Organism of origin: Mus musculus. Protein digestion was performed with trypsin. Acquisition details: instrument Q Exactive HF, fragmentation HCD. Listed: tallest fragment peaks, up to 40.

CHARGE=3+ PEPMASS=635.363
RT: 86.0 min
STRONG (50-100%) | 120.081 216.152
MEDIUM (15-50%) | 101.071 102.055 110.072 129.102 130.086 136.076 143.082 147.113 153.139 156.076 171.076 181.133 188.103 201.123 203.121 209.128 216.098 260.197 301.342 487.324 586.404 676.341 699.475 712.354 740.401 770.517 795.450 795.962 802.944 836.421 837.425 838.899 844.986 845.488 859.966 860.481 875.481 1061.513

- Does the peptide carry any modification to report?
  No, nothing to report.

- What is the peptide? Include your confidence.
  NTVVRAYSDQAIVNLLK
Confidence: 0.90
Other contenders: nothing close

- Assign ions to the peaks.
  * 147.113 = y1
* 260.197 = y2
* 487.324 = y4
* 586.404 = y5
* 699.475 = y6
* 770.517 = y7
* 795.450 = y14++
* 844.986 = y15++
* 216.098 = b2
* 129.102 = y1-H2O
* 130.086 = y1-NH3
* 188.103 = a2
* 101.071 = Q immonium
* 136.076 = Y immonium
* 845.488 = y15++ M+1

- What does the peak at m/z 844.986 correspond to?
  The peak at m/z 844.986 is y15++: the last 15 residues (VVRAYSDQAIVNLLK), charge 2+.

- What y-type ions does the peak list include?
  y1, y2, y4, y5, y6, y7, y14 and y15.